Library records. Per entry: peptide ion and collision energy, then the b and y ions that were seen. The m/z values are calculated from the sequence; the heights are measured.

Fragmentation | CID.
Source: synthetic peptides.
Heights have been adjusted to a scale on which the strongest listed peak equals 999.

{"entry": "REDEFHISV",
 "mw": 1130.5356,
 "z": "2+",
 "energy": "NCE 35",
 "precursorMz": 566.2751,
 "mz": [205.118, 286.151, 318.202, 339.148, 366.190, 401.178, 407.678, 423.703, 455.261, 464.220, 488.225, 507.736, 530.221, 602.330, 677.289, 731.372, 814.348, 846.399, 927.432, 975.442, 1014.464],
 "abundance": [27, 18, 24, 1, 6, 51, 999, 4, 39, 643, 12, 587, 77, 35, 106, 11, 247, 3, 31, 3, 1],
 "label": ["y2", "b2", "y3", "b5^2", "y6^2", "b3", "b6^2", "y7^2", "y4", "b7^2", "y8^2", "b8^2", "b4", "y5", "b5", "y6", "b6", "y7", "b7", "y8", "b8"]}

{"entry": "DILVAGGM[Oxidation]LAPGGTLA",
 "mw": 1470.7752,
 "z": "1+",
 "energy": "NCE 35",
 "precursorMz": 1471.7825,
 "mz": [418.230, 441.271, 512.308, 515.282, 569.329, 586.320, 626.351, 699.404, 773.386, 846.439, 886.470, 903.460, 957.507, 960.482, 1031.519, 1054.560, 1111.582, 1130.587, 1168.603, 1243.672, 1269.651, 1356.755, 1382.735],
 "abundance": [1, 1, 6, 141, 5, 53, 8, 17, 40, 9, 131, 13, 999, 58, 90, 12, 17, 39, 47, 40, 112, 8, 255],
 "label": ["y5", "b4", "b5", "y6", "b6", "y7", "b7", "y8", "b8", "y9", "b9", "y10", "b10", "y11", "y12", "b11", "b12", "y13", "b13", "y14", "b14", "y15", "b15"]}

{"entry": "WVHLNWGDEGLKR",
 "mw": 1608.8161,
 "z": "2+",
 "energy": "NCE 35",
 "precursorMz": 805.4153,
 "mz": [286.155, 303.214, 359.198, 416.298, 423.214, 447.224, 473.319, 536.298, 569.259, 594.312, 602.362, 650.341, 654.312, 662.841, 712.376, 717.389, 718.359, 774.410, 836.420, 893.442, 960.490, 1008.469, 1074.533, 1137.511, 1187.617, 1194.533, 1307.617, 1324.676, 1423.744, 1435.712],
 "abundance": [50, 61, 45, 28, 204, 31, 68, 175, 41, 35, 475, 223, 143, 999, 225, 157, 169, 518, 91, 31, 196, 234, 481, 29, 268, 16, 99, 101, 19, 148],
 "label": ["b2", "y2", "y6^2", "y3", "b3", "b7^2", "y4", "b4", "b9^2", "y10^2", "y5", "b5", "b11^2", "y11^2", "y12^2", "y6", "b12^2", "y7", "b6", "b7", "y8", "b8", "y9", "b9", "y10", "b10", "b11", "y11", "y12", "b12"]}

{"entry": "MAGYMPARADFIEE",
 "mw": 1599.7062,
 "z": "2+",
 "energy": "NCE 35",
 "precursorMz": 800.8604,
 "mz": [260.106, 277.103, 390.187, 423.170, 440.214, 475.223, 524.259, 532.736, 537.255, 554.210, 589.779, 606.270, 651.263, 652.282, 662.812, 699.822, 722.300, 723.320, 727.334, 735.340, 878.401, 879.421, 949.438, 950.458, 1047.510, 1064.465, 1178.551, 1211.534, 1324.618, 1341.614, 1398.636, 1453.660, 1469.673],
 "abundance": [49, 68, 87, 123, 2, 4, 19, 2, 55, 242, 15, 96, 10, 20, 188, 74, 35, 33, 747, 41, 76, 77, 73, 37, 999, 146, 296, 257, 754, 21, 40, 29, 7],
 "label": ["b3", "y2", "y3", "b4", "y7^2", "b9^2", "y9^2", "b10^2", "y4", "b5", "y10^2", "b11^2", "b6", "y5", "b12^2", "y12^2", "b7", "y6", "b13^2", "y13^2", "b8", "y7", "b9", "y8", "y9", "b10", "y10", "b11", "b12", "y11", "y12", "b13", "y13"]}

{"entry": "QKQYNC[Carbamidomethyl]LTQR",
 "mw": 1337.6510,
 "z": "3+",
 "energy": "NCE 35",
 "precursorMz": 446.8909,
 "mz": [129.084, 175.119, 202.616, 257.161, 259.158, 303.178, 331.666, 339.174, 385.219, 396.195, 404.225, 411.682, 468.224, 477.727, 517.309, 541.756, 582.777, 605.803, 662.326, 677.340, 791.383, 822.356, 935.440, 954.446, 1036.488],
 "abundance": [53, 70, 28, 10, 27, 97, 114, 231, 47, 85, 999, 139, 80, 28, 312, 64, 61, 80, 92, 128, 5, 8, 1, 2, 1],
 "label": ["b2^2", "y1", "y3^2", "b2", "y4^2", "y2", "b5^2", "y5^2", "b3", "y6^2", "y3", "b6^2", "b7^2", "y7^2", "y4", "y8^2", "b9^2", "y9^2", "b5", "y5", "y6", "b6", "b7", "y7", "b8"]}

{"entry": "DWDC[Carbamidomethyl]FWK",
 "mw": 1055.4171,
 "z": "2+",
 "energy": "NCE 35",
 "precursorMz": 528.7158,
 "mz": [302.114, 320.649, 333.192, 378.163, 417.140, 471.202, 480.261, 577.171, 640.291, 724.240, 755.318, 910.319, 941.397],
 "abundance": [280, 1, 72, 2, 60, 40, 50, 21, 129, 40, 999, 130, 1],
 "label": ["b2", "y4^2", "y2", "y5^2", "b3", "y6^2", "y3", "b4", "y4", "b5", "y5", "b6", "y6"]}

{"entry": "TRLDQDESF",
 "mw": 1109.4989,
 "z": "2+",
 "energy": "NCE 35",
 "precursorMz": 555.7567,
 "mz": [166.086, 253.118, 258.156, 307.666, 365.180, 371.240, 382.161, 429.701, 473.217, 486.267, 497.188, 614.326, 625.246, 729.353, 740.273, 853.357, 858.395, 945.427, 1009.458],
 "abundance": [198, 595, 100, 2, 34, 55, 46, 71, 499, 156, 115, 276, 58, 163, 30, 151, 999, 855, 1],
 "label": ["y1", "y2", "b2", "b5^2", "b6^2", "b3", "y3", "b7^2", "b8^2", "b4", "y4", "b5", "y5", "b6", "y6", "y7", "b7", "b8", "y8"]}

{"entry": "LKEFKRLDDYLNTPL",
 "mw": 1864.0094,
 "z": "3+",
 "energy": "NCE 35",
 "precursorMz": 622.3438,
 "mz": [186.118, 229.155, 242.186, 323.700, 330.202, 371.229, 401.750, 444.245, 458.292, 515.806, 518.297, 557.329, 573.319, 646.392, 654.851, 674.367, 711.393, 720.393, 747.901, 768.414, 802.493, 812.422, 835.420, 867.465, 876.470, 915.577, 950.447, 1030.604, 1063.531, 1145.631, 1219.632, 1421.779],
 "abundance": [1, 717, 23, 1, 92, 16, 5, 17, 8, 104, 4, 79, 376, 6, 52, 10, 361, 47, 7, 999, 20, 43, 10, 57, 32, 11, 2, 27, 1, 14, 1, 1],
 "label": ["b3^2", "y2", "b2", "b5^2", "y3", "b3", "b6^2", "y4", "b7^2", "b8^2", "b4", "y5", "b9^2", "b5", "b10^2", "y11^2", "b11^2", "y6", "y12^2", "b12^2", "b6", "y13^2", "y7", "b14^2", "y14^2", "b7", "y8", "b8", "y9", "b9", "y10", "b11"]}

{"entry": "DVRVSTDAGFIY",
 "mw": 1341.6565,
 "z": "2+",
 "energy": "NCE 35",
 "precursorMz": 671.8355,
 "mz": [215.103, 295.165, 371.204, 387.193, 442.234, 451.222, 470.272, 499.255, 524.757, 557.304, 570.292, 581.299, 614.322, 658.352, 685.319, 773.379, 786.367, 844.416, 873.399, 901.437, 972.467, 1048.506, 1128.568, 1161.590],
 "abundance": [3, 47, 5, 3, 7, 11, 8, 15, 224, 12, 11, 999, 30, 75, 19, 16, 27, 27, 10, 36, 10, 169, 1, 123],
 "label": ["b2", "y2", "b3", "b7^2", "y3", "b9^2", "b4", "y4", "b10^2", "b5", "y5", "b11^2", "y11^2", "b6", "y6", "b7", "y7", "b8", "y8", "b9", "y9", "b10", "y10", "b11"]}

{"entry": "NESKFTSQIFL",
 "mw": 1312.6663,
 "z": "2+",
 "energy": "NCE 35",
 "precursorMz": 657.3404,
 "mz": [244.093, 279.170, 331.125, 354.172, 392.254, 459.220, 461.717, 492.282, 518.259, 520.313, 591.793, 600.319, 606.288, 607.345, 707.336, 708.393, 794.368, 855.461, 922.427, 983.556, 1035.510, 1070.588, 1182.579],
 "abundance": [68, 315, 29, 3, 81, 107, 53, 10, 417, 37, 999, 14, 89, 151, 206, 97, 46, 76, 271, 41, 803, 171, 21],
 "label": ["b2", "y2", "b3", "b6^2", "y3", "b4", "b8^2", "y8^2", "b9^2", "y4", "b10^2", "y10^2", "b5", "y5", "b6", "y6", "b7", "y7", "b8", "y8", "b9", "y9", "b10"]}

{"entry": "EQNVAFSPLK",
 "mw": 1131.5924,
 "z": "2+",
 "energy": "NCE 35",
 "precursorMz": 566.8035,
 "mz": [258.108, 260.197, 296.179, 357.250, 372.151, 381.231, 438.253, 444.282, 471.220, 502.282, 542.257, 591.350, 662.387, 689.325, 761.456, 776.357, 873.410, 875.499, 986.494, 1003.557],
 "abundance": [22, 5, 1, 70, 9, 1, 13, 430, 45, 7, 15, 285, 999, 36, 45, 9, 1, 93, 9, 8],
 "label": ["b2", "y2", "y5^2", "y3", "b3", "y7^2", "y8^2", "y4", "b4", "y9^2", "b5", "y5", "y6", "b6", "y7", "b7", "b8", "y8", "b9", "y9"]}

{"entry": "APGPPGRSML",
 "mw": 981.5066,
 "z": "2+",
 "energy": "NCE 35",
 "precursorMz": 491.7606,
 "mz": [169.097, 226.119, 263.142, 282.152, 317.177, 323.171, 330.679, 350.174, 379.205, 407.716, 420.224, 426.213, 456.242, 477.246, 506.276, 563.297, 633.347, 660.350, 720.379, 757.403, 814.424, 851.419, 911.477],
 "abundance": [47, 25, 11, 9, 5, 24, 63, 9, 473, 572, 13, 454, 999, 34, 7, 60, 13, 518, 11, 99, 339, 72, 5],
 "label": ["b2", "b3", "y2", "y5^2", "b7^2", "b4", "y6^2", "y3", "y7^2", "y8^2", "b5", "b9^2", "y9^2", "b6", "y4", "y5", "b7", "y6", "b8", "y7", "y8", "b9", "y9"]}

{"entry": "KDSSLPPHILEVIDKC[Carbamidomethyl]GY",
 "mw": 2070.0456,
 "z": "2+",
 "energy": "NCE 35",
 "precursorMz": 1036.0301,
 "mz": [331.161, 399.133, 418.193, 488.267, 527.228, 531.277, 605.313, 609.330, 628.330, 642.255, 715.406, 722.369, 725.383, 755.339, 770.895, 827.437, 854.408, 862.442, 914.469, 916.982, 945.493, 975.526, 983.450, 1088.610, 1096.534, 1209.618, 1217.652, 1316.721, 1346.677, 1429.805, 1443.730, 1540.783, 1544.832, 1653.867, 1672.927, 1827.931, 1942.958],
 "abundance": [2, 27, 11, 9, 24, 29, 16, 56, 48, 28, 12, 56, 46, 35, 27, 61, 999, 20, 70, 34, 94, 69, 59, 14, 24, 28, 20, 27, 13, 22, 15, 87, 35, 5, 8, 3, 1],
 "label": ["b3", "y3", "b4", "b9^2", "y4", "b5", "y10^2", "b11^2", "b6", "y5", "b13^2", "y12^2", "b7", "y6", "y13^2", "y14^2", "y7", "b8", "y16^2", "b16^2", "b17^2", "b9", "y8", "b10", "y9", "y10", "b11", "b12", "y11", "b13", "y12", "y13", "b14", "y14", "b15", "y16", "y17"]}

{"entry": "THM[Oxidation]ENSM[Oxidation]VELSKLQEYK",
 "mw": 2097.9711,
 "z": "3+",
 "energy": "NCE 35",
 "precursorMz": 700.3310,
 "mz": [220.113, 239.114, 258.100, 284.142, 310.176, 315.121, 358.637, 386.149, 404.732, 432.155, 439.219, 448.248, 504.790, 515.192, 546.210, 567.277, 569.311, 602.752, 618.845, 629.235, 646.268, 680.361, 692.363, 710.316, 716.267, 735.879, 766.858, 792.901, 808.456, 830.887, 857.422, 863.302, 895.408, 895.488, 930.940, 962.371, 976.940, 999.469, 1008.572, 1091.413, 1137.615, 1204.497, 1236.683, 1291.529, 1383.719, 1419.624, 1470.751, 1532.708, 1584.794, 1789.810],
 "abundance": [1, 122, 10, 5, 152, 6, 7, 27, 13, 14, 33, 23, 70, 27, 32, 48, 38, 23, 37, 38, 77, 204, 141, 13, 25, 31, 54, 93, 67, 36, 191, 182, 439, 439, 999, 57, 70, 4, 84, 43, 44, 40, 18, 19, 1, 1, 2, 1, 3, 1],
 "label": ["y3^2", "b2", "b4^2", "y4^2", "y2", "b5^2", "b6^2", "b3", "y6^2", "b7^2", "y3", "y7^2", "y8^2", "b4", "b9^2", "y4", "y9^2", "b10^2", "y10^2", "b5", "b11^2", "y5", "y11^2", "b12^2", "b6", "y12^2", "b13^2", "y13^2", "y6", "b14^2", "y14^2", "b7", "b15^2", "y7", "y15^2", "b8", "b16^2", "y16^2", "y8", "b9", "y9", "b10", "y10", "b11", "y11", "b12", "y12", "b13", "y13", "b15"]}